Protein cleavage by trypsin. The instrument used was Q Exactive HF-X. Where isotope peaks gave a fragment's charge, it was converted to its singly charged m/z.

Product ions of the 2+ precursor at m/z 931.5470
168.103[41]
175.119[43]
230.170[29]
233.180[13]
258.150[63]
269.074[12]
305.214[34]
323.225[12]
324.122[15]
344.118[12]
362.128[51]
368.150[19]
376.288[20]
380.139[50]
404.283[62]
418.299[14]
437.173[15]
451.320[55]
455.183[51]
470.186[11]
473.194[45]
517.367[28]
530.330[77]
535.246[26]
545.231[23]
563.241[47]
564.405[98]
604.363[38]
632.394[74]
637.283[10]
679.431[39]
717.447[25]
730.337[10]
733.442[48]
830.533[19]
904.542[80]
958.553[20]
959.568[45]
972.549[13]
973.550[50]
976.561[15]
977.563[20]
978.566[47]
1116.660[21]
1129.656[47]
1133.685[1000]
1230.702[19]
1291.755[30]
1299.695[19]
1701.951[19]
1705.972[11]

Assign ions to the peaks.
ion	m/z
y1 +K[TMTpro]	451.32
y2 +L	564.41
y3 +N[Deamidated]	679.43
y5 +PQ	904.54
y8 +PGA	1129.66
y9 +T	1230.70
b1 +[TMTpro]-V	404.28
b2 +L	517.37
b3 +D	632.39
b4 +T	733.44
b7 +PGA	958.55
a1	376.29
tag ion	305.21

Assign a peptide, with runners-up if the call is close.
#1 [TMTpro]-VLDTPGAPQN[Deamidated]LK[TMTpro] (0.95)

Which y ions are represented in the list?
y1, y2, y3, y5, y8 and y9.